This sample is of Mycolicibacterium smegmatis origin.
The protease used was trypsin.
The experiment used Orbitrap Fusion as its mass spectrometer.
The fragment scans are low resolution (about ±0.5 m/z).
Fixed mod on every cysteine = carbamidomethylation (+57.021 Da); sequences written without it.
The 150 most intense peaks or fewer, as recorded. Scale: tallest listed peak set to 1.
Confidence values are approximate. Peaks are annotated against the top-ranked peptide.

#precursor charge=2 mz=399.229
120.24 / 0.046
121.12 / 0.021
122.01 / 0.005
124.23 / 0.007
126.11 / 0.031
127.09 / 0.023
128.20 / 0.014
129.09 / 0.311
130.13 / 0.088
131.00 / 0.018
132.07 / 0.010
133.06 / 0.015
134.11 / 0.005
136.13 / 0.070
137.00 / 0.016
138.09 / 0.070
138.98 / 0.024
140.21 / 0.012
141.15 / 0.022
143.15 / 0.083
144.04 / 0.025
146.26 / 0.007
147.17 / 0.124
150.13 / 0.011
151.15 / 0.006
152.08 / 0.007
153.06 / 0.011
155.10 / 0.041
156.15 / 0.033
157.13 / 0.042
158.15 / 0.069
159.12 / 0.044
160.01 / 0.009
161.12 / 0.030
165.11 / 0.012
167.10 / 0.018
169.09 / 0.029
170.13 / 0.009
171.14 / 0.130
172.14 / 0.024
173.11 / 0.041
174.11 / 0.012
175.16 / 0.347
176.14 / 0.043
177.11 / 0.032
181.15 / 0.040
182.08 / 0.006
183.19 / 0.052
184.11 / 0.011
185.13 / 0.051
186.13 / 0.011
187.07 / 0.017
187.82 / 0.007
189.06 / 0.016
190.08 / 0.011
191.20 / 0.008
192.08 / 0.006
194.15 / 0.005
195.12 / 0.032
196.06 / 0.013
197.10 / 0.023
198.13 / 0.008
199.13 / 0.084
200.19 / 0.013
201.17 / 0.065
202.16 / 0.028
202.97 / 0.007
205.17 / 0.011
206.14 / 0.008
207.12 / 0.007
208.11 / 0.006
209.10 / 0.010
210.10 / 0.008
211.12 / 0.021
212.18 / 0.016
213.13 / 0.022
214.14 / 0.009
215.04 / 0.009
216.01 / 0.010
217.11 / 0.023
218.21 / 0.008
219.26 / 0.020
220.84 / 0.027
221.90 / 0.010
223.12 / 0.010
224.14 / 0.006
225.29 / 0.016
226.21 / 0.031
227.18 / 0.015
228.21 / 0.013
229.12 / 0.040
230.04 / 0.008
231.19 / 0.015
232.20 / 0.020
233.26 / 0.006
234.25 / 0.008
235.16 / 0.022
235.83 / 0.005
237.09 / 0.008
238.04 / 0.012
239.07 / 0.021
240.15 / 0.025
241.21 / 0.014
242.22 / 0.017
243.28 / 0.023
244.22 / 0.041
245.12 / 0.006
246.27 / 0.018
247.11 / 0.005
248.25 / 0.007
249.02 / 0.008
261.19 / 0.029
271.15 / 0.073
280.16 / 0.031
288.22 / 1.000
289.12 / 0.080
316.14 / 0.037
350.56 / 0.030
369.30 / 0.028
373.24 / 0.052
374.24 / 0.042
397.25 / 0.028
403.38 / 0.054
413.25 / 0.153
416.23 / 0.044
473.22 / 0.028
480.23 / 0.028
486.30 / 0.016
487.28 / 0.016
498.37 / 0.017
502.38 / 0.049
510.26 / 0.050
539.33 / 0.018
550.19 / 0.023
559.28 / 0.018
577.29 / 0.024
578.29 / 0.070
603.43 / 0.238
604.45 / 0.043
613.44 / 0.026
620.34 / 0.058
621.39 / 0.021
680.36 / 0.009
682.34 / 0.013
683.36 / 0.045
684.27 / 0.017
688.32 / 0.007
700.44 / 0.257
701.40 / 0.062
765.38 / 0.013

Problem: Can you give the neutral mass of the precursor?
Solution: 796.443 Da. Working: subtract the proton mass 1.00728 from the m/z, then multiply by 2.

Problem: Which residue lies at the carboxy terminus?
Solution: R (arginine).

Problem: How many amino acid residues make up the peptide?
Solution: Peptide length = 7 residues.

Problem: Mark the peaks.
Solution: y1 (175.16), y2 (288.22), y4 (502.38), y5 (603.43), y6 (700.44), b2 (195.12), b5 (510.26), y1-H2O (157.13), y1-NH3 (158.15), y6-NH3 (683.36), y5 13C (604.45), y6-NH3 13C (684.27), y6 13C (701.40)

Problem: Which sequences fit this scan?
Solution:
- PPTVDIR (confident)

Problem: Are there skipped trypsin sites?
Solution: Zero.

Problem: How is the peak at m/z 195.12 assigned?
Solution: It is b2 at m/z 195.12: the first 2 residues (PP), charge 1+.

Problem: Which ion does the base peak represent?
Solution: m/z 288.22 is y2: the last 2 residues (IR), charge 1+.

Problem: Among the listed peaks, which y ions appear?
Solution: y1, y2, y4, y5 and y6.